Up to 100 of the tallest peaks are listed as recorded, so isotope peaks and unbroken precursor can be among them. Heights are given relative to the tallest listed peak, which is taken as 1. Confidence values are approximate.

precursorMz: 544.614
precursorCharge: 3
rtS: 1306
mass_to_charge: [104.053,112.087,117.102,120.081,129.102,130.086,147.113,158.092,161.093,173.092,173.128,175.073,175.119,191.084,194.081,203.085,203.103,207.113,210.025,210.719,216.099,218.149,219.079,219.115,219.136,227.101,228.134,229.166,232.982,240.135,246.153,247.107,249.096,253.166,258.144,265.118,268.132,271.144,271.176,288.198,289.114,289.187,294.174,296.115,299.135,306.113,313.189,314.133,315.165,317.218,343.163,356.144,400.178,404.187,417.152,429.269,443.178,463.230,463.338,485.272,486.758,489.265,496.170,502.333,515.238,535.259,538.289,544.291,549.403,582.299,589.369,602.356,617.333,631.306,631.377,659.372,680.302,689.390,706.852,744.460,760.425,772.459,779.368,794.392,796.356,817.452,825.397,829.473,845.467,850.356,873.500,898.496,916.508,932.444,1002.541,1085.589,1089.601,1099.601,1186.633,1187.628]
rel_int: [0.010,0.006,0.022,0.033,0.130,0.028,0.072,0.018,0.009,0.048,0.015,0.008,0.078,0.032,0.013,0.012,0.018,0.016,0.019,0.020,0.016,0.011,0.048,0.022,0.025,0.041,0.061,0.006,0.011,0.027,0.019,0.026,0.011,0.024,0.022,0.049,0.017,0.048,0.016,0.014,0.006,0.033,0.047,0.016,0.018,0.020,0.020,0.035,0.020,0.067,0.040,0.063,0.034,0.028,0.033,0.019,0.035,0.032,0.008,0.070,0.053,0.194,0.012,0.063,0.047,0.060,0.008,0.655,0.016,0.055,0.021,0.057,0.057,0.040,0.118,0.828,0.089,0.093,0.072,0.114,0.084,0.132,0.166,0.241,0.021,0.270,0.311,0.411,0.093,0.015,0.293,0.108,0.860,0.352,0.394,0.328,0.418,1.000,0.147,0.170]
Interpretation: VQSMSPEEIENLKK [99%]
Molecular formula: C69H118N18O25S | Share of listed intensity explained: 28% | Cleavages seen: 10 of 13 | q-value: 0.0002 | Protein's organism: Chlamydomonas reinhardtii | Neutral mass: 1630.820 Da
Fragment assignments: 104.053 is imm(M) | 129.102 is y1-H2O | 130.086 is y1-NH3 | 147.113 is y1 | 228.134 is b2 | 306.113 is internal-SMS | 314.133 is internal-SPE | 315.165 is b3 | 356.144 is internal-PEE | 443.178 is internal-SPEE | 485.272 is internal-ENLK | 502.333 is y4 | 631.377 is y5 | 744.460 is y6 | 873.500 is y7 | 1002.541 is y8 | 1099.601 is y9 | 1186.633 is y10 | 1187.628 is y10 13C

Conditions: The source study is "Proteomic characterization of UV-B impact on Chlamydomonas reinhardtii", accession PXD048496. The material is from Chlamydomonas reinhardtii. Cells disrupted with glass beads; membrane-enriched pellet solubilized in SDS/Laemmli, stacked in NuPAGE gel, in-gel trypsin digestion; nanoLC-MS/MS on a C18 column with 120-min gradient, Q Exactive HF, label-free. The peptides come from proteins digested with trypsin. Acquired on Q Exactive HF.